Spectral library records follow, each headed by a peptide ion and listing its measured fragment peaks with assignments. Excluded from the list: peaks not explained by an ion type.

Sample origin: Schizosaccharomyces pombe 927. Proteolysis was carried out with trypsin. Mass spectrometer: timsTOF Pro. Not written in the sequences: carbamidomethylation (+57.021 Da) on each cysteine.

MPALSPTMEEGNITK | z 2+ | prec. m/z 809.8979
1. 300.14;0.33 (b3+)
2. 385.22;0.18 (a4+)
3. 413.22;0.18 (b4+)
4. 500.26;0.41 (b5+)
5. 532.31;0.23 (y5+)
6. 560.27;0.10 (y10++)
7. 597.31;0.04 (b6+)
8. 661.35;0.16 (y6+)
9. 744.38;0.28 (y14++)
10. 744.88;0.36 (y14++ isotope)
11. 790.39;0.05 (y7+)
12. 921.43;0.06 (y8+)
13. 958.44;0.05 (b9+)
14. 1022.49;0.08 (y9+)
15. 1119.54;0.43 (y10+)
16. 1206.57;0.27 (y11+)
17. 1618.79;1.00 (prec+)
Estimated confidence: 0.99

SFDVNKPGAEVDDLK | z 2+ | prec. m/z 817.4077
1. 350.13;0.21 (b3+)
2. 357.18;0.02 (int GAEV)
3. 449.20;0.04 (b4+)
4. 490.25;0.03 (y4+)
5. 546.22;0.04 (b5-NH3+)
6. 563.25;0.03 (b5+)
7. 584.30;0.03 (y11-H2O++)
8. 593.31;0.07 (y11++)
9. 630.31;0.02 (b12++)
10. 642.84;0.07 (y12++)
11. 673.34;0.04 (b6-H2O+)
12. 701.35;0.03 (y6-NH3+)
13. 846.43;0.05 (y8+)
14. 943.48;0.14 (y9+)
15. 1071.57;0.02 (y10+)
16. 1185.61;0.03 (y11+)
17. 1633.81;1.00 (prec+)
Estimated confidence: 0.99

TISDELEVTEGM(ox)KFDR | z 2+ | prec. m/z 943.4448
1. 399.19;0.02 (b4-H2O+)
2. 437.22;0.03 (y3+)
3. 528.23;0.03 (b5-H2O+)
4. 546.24;0.06 (b5+)
5. 549.76;0.01 (y9++)
6. 614.29;0.02 (y10++)
7. 659.32;0.03 (b6+)
8. 705.37;0.04 (y6-CH4SO+)
9. 769.37;0.14 (y6+)
10. 788.37;0.05 (b7+)
11. 836.38;0.08 (y14++)
12. 887.42;0.03 (b8+)
13. 898.41;0.04 (y7+)
14. 934.94;0.02 (prec-NH3++)
15. 999.46;0.11 (y8+)
16. 1098.53;0.03 (y9+)
17. 1227.56;0.04 (y10+)
18. 1885.89;1.00 (prec+)
Estimated confidence: 0.99